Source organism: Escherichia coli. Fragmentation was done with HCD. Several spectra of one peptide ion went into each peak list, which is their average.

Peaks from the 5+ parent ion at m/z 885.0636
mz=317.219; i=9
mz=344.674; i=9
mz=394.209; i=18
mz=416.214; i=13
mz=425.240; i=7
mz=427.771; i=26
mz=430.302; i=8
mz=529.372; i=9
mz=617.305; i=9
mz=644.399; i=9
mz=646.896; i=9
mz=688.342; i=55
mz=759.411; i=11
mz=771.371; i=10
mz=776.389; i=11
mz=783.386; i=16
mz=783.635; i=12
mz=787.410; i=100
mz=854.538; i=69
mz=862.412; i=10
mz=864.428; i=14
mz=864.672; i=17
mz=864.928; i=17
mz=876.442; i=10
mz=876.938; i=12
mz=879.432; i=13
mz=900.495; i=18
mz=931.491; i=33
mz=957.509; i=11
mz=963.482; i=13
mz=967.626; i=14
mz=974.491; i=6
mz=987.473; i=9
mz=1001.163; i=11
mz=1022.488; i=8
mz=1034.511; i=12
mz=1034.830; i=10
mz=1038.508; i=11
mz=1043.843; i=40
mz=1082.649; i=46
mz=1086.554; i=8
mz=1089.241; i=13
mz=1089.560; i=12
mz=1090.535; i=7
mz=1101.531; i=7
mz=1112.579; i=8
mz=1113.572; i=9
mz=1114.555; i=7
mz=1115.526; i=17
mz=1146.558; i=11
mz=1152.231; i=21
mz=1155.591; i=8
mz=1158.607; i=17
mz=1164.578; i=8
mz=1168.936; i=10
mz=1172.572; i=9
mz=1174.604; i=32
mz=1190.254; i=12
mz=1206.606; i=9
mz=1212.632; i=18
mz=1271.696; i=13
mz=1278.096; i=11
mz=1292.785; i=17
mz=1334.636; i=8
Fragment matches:
ion	m/z
y3 +LGK	317.219
y4 +L	430.302
y5 +V	529.372
y6 +D	644.399
y8 +PL	854.538
y8 2+	427.771
y9 +L	967.626
y10 +D	1082.649
y12 +PI	1292.785
y12 2+	646.896
y29 3+	1112.579
y30 3+ +E	1155.591
y31 3+ +G	1174.604
b5	617.305
b6 +A	688.342
b6 2+	344.674
b7 +V	787.410
b7 2+	394.209
b8 +I	900.495
b9 +G	957.509
b10 +E	1086.554
b26 3+	1001.163
b27 3+ +Q	1043.843
b30 3+ +PID	1152.231
a7	759.411
int PLDV	425.240
Assignment: ERAPYAVIGEATEELHLSLHDRHFDNQPIDLPLDVLLGK (confidence 90%)
Molecular formula: C198H310N54O61
Backbone bonds with an ion: 15 of 38
Protein match: Phosphoribosylformylglycinamidine synthase (purL, P15254)
Residues: 570-608
Residues whose order the peaks leave open: E1-Y5, A11-N26, P28-I29, P32-L33, L37-K39